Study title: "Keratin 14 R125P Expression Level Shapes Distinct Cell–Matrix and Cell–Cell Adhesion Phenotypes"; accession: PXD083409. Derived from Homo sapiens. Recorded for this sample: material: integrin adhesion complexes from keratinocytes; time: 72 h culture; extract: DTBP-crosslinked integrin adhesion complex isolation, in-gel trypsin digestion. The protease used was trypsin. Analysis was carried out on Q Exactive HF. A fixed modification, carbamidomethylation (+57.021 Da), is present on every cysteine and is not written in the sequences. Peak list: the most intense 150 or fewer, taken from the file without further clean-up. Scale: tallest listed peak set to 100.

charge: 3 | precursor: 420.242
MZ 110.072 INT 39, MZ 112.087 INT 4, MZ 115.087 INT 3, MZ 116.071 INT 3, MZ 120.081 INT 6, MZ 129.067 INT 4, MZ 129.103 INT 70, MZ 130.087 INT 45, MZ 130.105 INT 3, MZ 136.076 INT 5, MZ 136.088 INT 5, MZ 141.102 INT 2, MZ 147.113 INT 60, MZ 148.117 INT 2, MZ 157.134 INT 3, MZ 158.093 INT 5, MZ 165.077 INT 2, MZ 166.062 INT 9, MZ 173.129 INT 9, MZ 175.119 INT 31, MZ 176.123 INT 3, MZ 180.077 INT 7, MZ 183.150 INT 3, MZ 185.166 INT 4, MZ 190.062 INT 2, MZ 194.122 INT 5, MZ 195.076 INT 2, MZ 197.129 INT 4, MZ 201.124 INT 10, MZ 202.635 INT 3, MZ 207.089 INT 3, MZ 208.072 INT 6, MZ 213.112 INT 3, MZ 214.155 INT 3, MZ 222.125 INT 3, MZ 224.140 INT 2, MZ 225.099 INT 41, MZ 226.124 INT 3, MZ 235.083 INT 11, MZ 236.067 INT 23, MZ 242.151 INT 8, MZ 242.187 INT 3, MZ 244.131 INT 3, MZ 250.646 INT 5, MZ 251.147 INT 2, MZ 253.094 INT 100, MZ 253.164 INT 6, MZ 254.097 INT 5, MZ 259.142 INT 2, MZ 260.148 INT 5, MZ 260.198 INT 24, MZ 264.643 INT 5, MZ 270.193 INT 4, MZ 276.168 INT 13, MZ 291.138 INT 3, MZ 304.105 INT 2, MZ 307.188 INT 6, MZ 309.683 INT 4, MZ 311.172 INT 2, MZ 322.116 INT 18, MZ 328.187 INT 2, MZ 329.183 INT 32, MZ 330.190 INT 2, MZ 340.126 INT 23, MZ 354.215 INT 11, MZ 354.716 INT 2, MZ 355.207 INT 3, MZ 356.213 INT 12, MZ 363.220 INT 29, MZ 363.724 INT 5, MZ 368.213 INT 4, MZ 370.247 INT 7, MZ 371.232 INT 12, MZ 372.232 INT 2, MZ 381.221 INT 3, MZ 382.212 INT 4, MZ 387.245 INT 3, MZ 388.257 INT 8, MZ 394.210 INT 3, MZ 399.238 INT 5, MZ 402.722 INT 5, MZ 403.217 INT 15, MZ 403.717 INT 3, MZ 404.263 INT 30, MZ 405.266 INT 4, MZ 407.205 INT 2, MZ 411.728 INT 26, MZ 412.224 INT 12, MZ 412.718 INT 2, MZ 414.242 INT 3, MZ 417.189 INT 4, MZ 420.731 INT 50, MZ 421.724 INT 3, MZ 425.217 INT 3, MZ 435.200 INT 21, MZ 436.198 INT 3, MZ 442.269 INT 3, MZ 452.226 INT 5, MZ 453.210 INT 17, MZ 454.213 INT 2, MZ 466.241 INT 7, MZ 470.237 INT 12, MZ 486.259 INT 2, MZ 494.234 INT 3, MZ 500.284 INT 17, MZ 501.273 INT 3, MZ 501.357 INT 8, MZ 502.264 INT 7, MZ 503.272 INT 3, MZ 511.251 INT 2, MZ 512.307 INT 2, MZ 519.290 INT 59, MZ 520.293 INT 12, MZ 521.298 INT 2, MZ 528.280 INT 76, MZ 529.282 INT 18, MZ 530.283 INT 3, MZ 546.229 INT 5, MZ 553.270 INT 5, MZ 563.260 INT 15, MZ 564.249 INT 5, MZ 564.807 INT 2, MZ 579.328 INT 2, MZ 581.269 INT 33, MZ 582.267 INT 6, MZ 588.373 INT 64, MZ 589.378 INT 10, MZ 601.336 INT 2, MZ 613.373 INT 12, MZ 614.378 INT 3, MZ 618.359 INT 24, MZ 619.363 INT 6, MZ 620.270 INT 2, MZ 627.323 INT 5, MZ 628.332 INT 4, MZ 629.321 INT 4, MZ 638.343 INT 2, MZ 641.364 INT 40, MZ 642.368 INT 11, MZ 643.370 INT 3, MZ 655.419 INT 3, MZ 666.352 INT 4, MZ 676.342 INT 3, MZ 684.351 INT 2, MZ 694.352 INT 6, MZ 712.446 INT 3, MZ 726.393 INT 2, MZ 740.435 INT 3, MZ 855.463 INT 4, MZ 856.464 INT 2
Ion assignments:
* 112.087 = R-NH3 immonium
* 158.093 = y(1)-NH3
* 175.119 = y(1)
* 176.123 = y(1) iso1
* 194.122 = y(3)-NH3^2+
* 202.635 = y(3)^2+
* 253.164 = b(2)-NH3
* 259.142 = y(2)-NH3
* 260.148 = y(4)^2+
* 264.643 = b(4)^2+
* 270.193 = b(2)
* 276.168 = y(2)
* 309.683 = y(5)^2+
* 328.187 = IVD internal
* 382.212 = b(3)-NH3
* 399.238 = b(3)
* 404.263 = y(3)
* 405.266 = y(3) iso1
* 414.242 = p-H2O^3+
* 486.259 = y(8)-H2O^2+
* 500.284 = a(4)
* 502.264 = y(4)-NH3
* 503.272 = y(4)-NH3 iso1
* 511.251 = b(4)-NH3
* 519.290 = y(4)
* 520.293 = y(4) iso1
* 521.298 = y(4) iso2
* 528.280 = b(4)
* 529.282 = b(4) iso1
* 530.283 = b(4) iso2
* 564.807 = y(9)-NH3^2+
* 601.336 = y(5)-NH3
* 613.373 = a(5)
* 614.378 = a(5) iso1
* 618.359 = y(5)
* 619.363 = y(5) iso1
* 641.364 = b(5)
* 642.368 = b(5) iso1
* 643.370 = b(5) iso2
* 740.435 = b(6)
* 855.463 = b(7)
* 856.464 = b(7) iso1
Assignment: LREEIVDKTR (very high, 99%)
Mods: none
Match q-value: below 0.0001
Observed mass: 1257.704 Da